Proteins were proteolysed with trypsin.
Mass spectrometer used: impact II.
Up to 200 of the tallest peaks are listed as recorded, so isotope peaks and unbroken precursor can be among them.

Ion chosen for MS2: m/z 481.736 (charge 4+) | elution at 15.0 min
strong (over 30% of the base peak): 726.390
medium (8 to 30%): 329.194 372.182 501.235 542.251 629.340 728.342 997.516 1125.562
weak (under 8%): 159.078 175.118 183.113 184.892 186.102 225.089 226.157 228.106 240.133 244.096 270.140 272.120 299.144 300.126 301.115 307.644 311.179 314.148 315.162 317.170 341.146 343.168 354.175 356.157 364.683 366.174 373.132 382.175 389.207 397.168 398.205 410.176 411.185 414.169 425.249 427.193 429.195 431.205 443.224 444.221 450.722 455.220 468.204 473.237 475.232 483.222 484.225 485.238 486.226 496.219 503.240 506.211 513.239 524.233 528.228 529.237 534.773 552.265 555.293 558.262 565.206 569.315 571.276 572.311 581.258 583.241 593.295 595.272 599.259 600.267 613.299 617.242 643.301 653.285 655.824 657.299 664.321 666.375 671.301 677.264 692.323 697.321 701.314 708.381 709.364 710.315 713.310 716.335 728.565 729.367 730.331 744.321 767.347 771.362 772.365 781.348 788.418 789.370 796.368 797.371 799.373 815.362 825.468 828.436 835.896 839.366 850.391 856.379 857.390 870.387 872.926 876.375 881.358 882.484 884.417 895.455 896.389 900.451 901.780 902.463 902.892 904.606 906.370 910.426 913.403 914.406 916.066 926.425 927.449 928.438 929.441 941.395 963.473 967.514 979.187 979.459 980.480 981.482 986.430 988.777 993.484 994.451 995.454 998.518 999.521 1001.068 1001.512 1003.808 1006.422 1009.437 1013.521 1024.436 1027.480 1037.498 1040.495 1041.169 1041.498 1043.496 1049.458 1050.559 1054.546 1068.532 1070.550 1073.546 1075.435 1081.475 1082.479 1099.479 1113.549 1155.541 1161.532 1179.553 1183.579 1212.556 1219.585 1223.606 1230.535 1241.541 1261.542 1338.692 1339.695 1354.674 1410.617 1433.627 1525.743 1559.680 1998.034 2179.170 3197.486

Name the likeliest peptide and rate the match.
1. GEKGEP[+15.9949]GGAGADGVPGKDGPR, high

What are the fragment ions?
175.118 = y1; 329.194 = y3; 444.221 = y4; 572.311 = y5; 629.340 = y6; 726.390 = y7; 825.468 = y8; 882.484 = y9; 997.516 = y10; 1068.532 = y11; 534.773 = y11^2; 1125.562 = y12; 655.824 = y15^2; 475.232 = y16^3; 315.162 = b3; 372.182 = b4; 501.235 = b5; 307.644 = b6^2; 671.301 = b7; 799.373 = b9; 856.379 = b10; 1099.479 = b13; 427.193 = y4-NH3; 555.293 = y5-NH3; 708.381 = y7-H2O; 709.364 = y7-NH3; 980.480 = y10-NH3; 796.368 = y18-H2O^2; 354.175 = b4-H2O; 653.285 = b7-H2O; 710.315 = b8-H2O; 356.157 = b8-NH3^2; 781.348 = b9-H2O; 839.366 = b10-NH3; 1024.436 = b12-H2O; 1081.475 = b13-H2O; 789.370 = b18-H2O^2; 159.078 = a2; 473.237 = a5; 643.301 = a7; 771.362 = a9; 301.115 = int GADG; 398.205 = int PGKD; 772.365 = a9+i; 857.390 = b10+i; 981.482 = y10-NH3+i; 998.518 = y10+i; 999.521 = y10+2i; 1082.479 = b13-H2O+i

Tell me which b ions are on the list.
b3, b4, b5, b6, b7, b9, b10 and b13.

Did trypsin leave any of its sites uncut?
Missed after K3 and K17; count 2.

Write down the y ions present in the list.
y1, y3, y4, y5, y6, y7, y8, y9, y10, y11, y12, y15 and y16.

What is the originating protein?
Collagen alpha-1(III) chain (Col3a1, P13941), residues 740 to 760.